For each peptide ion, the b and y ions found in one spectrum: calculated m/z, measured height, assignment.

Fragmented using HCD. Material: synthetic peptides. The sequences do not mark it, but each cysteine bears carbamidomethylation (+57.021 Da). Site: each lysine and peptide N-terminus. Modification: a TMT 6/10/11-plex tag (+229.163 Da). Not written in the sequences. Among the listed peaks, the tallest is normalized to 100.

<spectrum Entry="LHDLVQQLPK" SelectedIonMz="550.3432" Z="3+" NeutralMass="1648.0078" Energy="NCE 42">
<mzs>237.168 240.660 298.174 343.254 354.716 376.276 404.250 468.279 473.328 480.313 532.309 586.413 595.340 708.424 714.471 807.493 935.551</mzs>
<intensities>13 17 78 10 38 28 9 7 100 8 1 7 48 21 2 13 4</intensities>
<ann>"y2++" "b2++" "b3++" "b1" "b4++" "y1" "b5++" "b6++" "y2" "b2" "b7++" "y3" "b3" "b4" "y4" "b5" "b6"</ann>
</spectrum>

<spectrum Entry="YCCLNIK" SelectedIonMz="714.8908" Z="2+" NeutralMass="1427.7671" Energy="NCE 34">
<mzs>376.276 393.234 489.360 553.264 603.403 713.295 716.487 826.379 876.517 940.422 1036.548 1053.506</mzs>
<intensities>100 62 32 26 42 32 27 24 24 51 40 35</intensities>
<ann>"y1" "b1" "y2" "b2" "y3" "b3" "y4" "b4" "y5" "b5" "y6" "b6"</ann>
</spectrum>

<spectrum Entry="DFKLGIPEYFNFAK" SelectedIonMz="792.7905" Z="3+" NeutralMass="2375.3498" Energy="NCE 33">
<mzs>345.197 376.276 425.265 447.313 481.807 492.266 510.318 566.860 594.381 615.387 622.829 679.908 708.424 761.440 834.974 849.523 855.493 891.995 962.608 965.529 1016.587 1018.556 1019.629 1132.713 1147.599 1244.651 1414.757</mzs>
<intensities>17 39 9 48 13 3 100 78 25 3 6 28 27 11 4 4 15 6 3 1 1 8 15 12 3 18 1</intensities>
<ann>"b1" "y1" "b3++" "y2" "b4++" "b2" "b5++" "b6++" "y3" "b7++" "y8++" "b8++" "y4" "b9++" "b10++" "b3" "y5" "b11++" "b4" "b12++" "y13++" "y6" "b5" "b6" "y7" "y8" "y10"</ann>
</spectrum>

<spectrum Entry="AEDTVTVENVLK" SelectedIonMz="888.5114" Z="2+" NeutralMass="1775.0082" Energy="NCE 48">
<mzs>301.207 376.276 430.250 489.360 545.277 588.428 646.325 702.471 745.393 831.514 846.441 930.582 945.509 1074.552 1188.595</mzs>
<intensities>39 39 27 20 100 5 45 3 21 3 15 1 4 5 3</intensities>
<ann>"b1" "y1" "b2" "y2" "b3" "y3" "b4" "y4" "b5" "y5" "b6" "y6" "b7" "b8" "b9"</ann>
</spectrum>

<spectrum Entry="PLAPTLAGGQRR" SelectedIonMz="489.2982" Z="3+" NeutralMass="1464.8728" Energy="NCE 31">
<mzs>175.119 258.654 287.164 322.683 327.223 379.225 440.307 459.279 478.275 511.344 513.794 516.300 570.336 573.322 644.359 646.388 709.445 757.443 822.529 955.543</mzs>
<intensities>54 4 8 20 4 12 26 3 39 100 19 6 17 27 22 43 68 3 12 6</intensities>
<ann>"y1" "y4++" "y5++" "y6++" "b1" "y7++" "b2" "y3" "y9++" "b3" "y10++" "y4" "y11++" "y5" "y6" "b11++" "b5" "y7" "b6" "y9"</ann>
</spectrum>

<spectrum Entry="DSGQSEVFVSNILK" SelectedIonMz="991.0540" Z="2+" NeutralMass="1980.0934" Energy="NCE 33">
<mzs>345.197 376.276 432.229 489.251 489.360 602.444 617.309 704.341 716.487 803.519 833.384 902.587 932.452 1049.656 1079.521 1148.724 1178.589 1265.621 1277.767 1364.799 1379.664 1492.748 1605.832 1636.911</mzs>
<intensities>48 100 18 13 55 16 31 19 18 49 62 22 60 31 44 15 27 9 6 8 16 12 9 6</intensities>
<ann>"b1" "y1" "b2" "b3" "y2" "y3" "b4" "b5" "y4" "y5" "b6" "y6" "b7" "y7" "b8" "y8" "b9" "b10" "y9" "y10" "b11" "b12" "b13" "y13"</ann>
</spectrum>